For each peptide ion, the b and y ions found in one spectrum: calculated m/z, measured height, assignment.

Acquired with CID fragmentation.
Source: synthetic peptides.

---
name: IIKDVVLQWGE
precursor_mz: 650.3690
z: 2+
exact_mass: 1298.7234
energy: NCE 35
Mz: [205.082,227.175,355.270,391.161,455.292,470.297,519.220,537.285,548.332,569.366,576.842,593.827,632.304,668.434,731.372,781.518,830.441,909.577,945.468,1073.563,1095.656,1152.678]
y: [80,90,40,629,20,60,679,60,120,370,160,50,999,919,330,959,30,849,110,290,210,40]
annotation: ["y2","b2","b3","y3","b8++","b4","y4","y9++","b9++","b5","b10++","y10++","y5","b6","y6","b7","y7","b8","y8","y9","b9","b10"]

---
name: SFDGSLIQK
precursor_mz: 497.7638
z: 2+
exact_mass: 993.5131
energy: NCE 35
Mz: [147.113,235.108,275.171,350.135,380.714,388.255,407.156,454.248,588.372,607.272,645.393,720.356,760.420,848.415]
y: [20,290,40,140,10,40,10,40,50,20,230,30,999,70]
annotation: ["y1","b2","y2","b3","y7++","y3","b4","y8++","y5","b6","y6","b7","y7","b8"]

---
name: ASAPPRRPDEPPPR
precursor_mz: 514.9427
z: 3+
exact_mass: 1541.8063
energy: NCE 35
Mz: [159.076,175.119,185.116,230.114,233.642,272.172,290.664,327.166,355.677,368.714,369.224,404.203,417.241,424.219,466.277,474.754,482.254,539.275,560.305,580.320,587.802,595.320,608.831,636.328,657.357,684.855,692.876,736.421,807.400]
y: [50,50,10,20,30,50,30,30,10,60,110,20,30,90,939,999,70,480,30,30,110,270,30,350,80,170,490,20,60]
annotation: ["b2","y1","y3++","b3","y4++","y2","b6++","b4","y6++","b7++","y3","y7++","b8++","b5","y4","b9++","y8++","b10++","y9++","b6","b11++","y5","y10++","b12++","y11++","b13++","y12++","b7","y7"]

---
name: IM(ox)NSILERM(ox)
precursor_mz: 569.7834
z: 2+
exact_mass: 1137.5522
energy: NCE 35
Mz: [166.053,261.127,322.154,339.186,375.170,451.197,462.202,487.260,513.241,564.281,575.286,677.365,688.370,764.397,817.412,878.440,973.514]
y: [130,326,282,65,130,456,261,739,326,586,130,282,87,195,65,999,282]
annotation: ["y1","b2","y2","y5++","b3","y3","b4","b8++","y8++","y4","b5","y5","b6","y6","b7","y7","b8"]

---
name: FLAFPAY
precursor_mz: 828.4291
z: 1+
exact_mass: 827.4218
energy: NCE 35
Mz: [253.118,261.160,332.197,350.171,479.265,497.239,568.277,576.318,647.355,681.361]
y: [10,40,130,999,200,250,80,80,390,20]
annotation: ["y2","b2","b3","y3","b4","y4","y5","b5","b6","y6"]

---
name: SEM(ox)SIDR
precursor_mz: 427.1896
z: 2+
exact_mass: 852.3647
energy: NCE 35
Mz: [175.119,217.082,290.146,319.152,364.117,383.674,403.230,451.149,490.262,564.233,637.297,679.260]
y: [72,350,175,288,144,82,103,41,546,41,999,51]
annotation: ["y1","b2","y2","y5++","b3","y6++","y3","b4","y4","b5","y5","b6"]

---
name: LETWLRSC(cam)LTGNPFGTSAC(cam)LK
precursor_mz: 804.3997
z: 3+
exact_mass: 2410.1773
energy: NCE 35
Mz: [243.134,260.197,340.176,344.182,368.687,420.228,491.265,523.758,530.261,547.769,576.279,578.297,580.300,626.803,630.824,643.345,659.335,679.344,683.345,716.356,736.366,763.361,764.882,799.446,806.877,838.417,866.927,883.434,884.927,886.478,917.451,941.469,960.967,980.487,996.486,1034.509,1046.509,1076.501,1085.033,1094.530,1133.043,1149.554,1151.551,1159.593,1252.599,1260.641,1317.662,1365.683,1431.705]
y: [30,20,10,20,10,60,739,30,40,110,40,120,80,60,190,60,110,140,30,639,450,90,150,20,20,180,110,190,200,60,180,130,70,999,60,240,70,120,420,110,100,30,170,100,70,50,50,20,270]
annotation: ["b2","y2","y6++","b3","y7++","y3","y4","b8++","b4","y10++","y11++","y5","b9++","y12++","b10++","b5","b11++","y6","y13++","b12++","y7","y14++","b13++","b6","y15++","b14++","b15++","y8","y16++","b7","b16++","y17++","b17++","y9","b18++","y18++","b8","b19++","y19++","y10","b20++","y20++","y11","b9","y12","b10","b11","y13","b12"]

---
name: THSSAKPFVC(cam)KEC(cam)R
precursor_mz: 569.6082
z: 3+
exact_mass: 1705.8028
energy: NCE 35
Mz: [239.114,326.146,335.150,376.663,426.197,464.192,478.253,484.215,548.257,558.269,592.287,612.310,622.316,647.823,686.838,691.339,709.363,734.855,752.318,851.386,1095.507]
y: [150,20,70,20,10,30,20,10,110,140,20,40,10,30,60,270,10,999,70,20,80]
annotation: ["b2","b3","y2","y5++","y6++","y3","b9++","b5","y8++","b10++","y4","b6","b11++","y10++","b12++","y11++","b7","y12++","y5","y6","y8"]

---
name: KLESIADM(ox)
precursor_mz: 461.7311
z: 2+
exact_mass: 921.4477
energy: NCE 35
Mz: [166.053,242.186,281.080,352.117,371.229,379.208,552.233,571.345,642.382,681.276,757.409]
y: [250,50,370,519,270,30,260,999,539,60,370]
annotation: ["y1","b2","y2","y3","b3","b7++","y5","b5","b6","y6","b7"]

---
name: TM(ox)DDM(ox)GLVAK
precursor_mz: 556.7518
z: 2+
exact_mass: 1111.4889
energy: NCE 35
Mz: [218.150,249.090,317.218,364.117,430.302,432.710,479.144,487.324,506.228,626.180,634.359,683.201,749.386,796.285,864.413,895.354,966.391,1011.449]
y: [180,180,200,70,30,10,100,100,190,40,140,20,140,120,999,150,70,30]
annotation: ["y2","b2","y3","b3","y4","y8++","b4","y5","y9++","b5","y6","b6","y7","b7","y8","b8","b9","y9"]

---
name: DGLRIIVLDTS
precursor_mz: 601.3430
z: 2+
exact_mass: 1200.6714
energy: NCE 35
Mz: [207.098,286.140,322.124,384.242,435.209,440.784,442.241,498.298,515.319,534.277,543.830,548.822,555.325,647.361,668.409,760.445,767.477,880.561,916.546,995.588]
y: [60,80,170,20,230,100,40,140,20,420,50,999,90,40,340,40,579,719,20,210]
annotation: ["y2","b3","y3","b7++","y4","b8++","b4","b9++","y9++","y5","y10++","b10++","b5","y6","b6","y7","b7","b8","y8","b9"]

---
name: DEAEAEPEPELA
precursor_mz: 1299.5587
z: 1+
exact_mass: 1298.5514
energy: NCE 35
Mz: [429.234,445.157,516.194,645.236,655.330,742.289,784.372,855.409,871.332,984.452,1055.489,1097.427,1210.511]
y: [170,10,10,140,999,30,100,80,360,80,60,180,619]
annotation: ["y4","b4","b5","b6","y6","b7","y7","y8","b8","y9","y10","b10","b11"]

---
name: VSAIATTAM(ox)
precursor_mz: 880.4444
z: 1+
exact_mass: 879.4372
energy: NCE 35
Mz: [338.138,371.229,439.186,442.266,510.223,543.314,623.307,644.361,694.344,715.398,781.376]
y: [41,27,397,110,356,192,329,287,164,999,82]
annotation: ["y3","b4","y4","b5","y5","b6","y6","b7","y7","b8","y8"]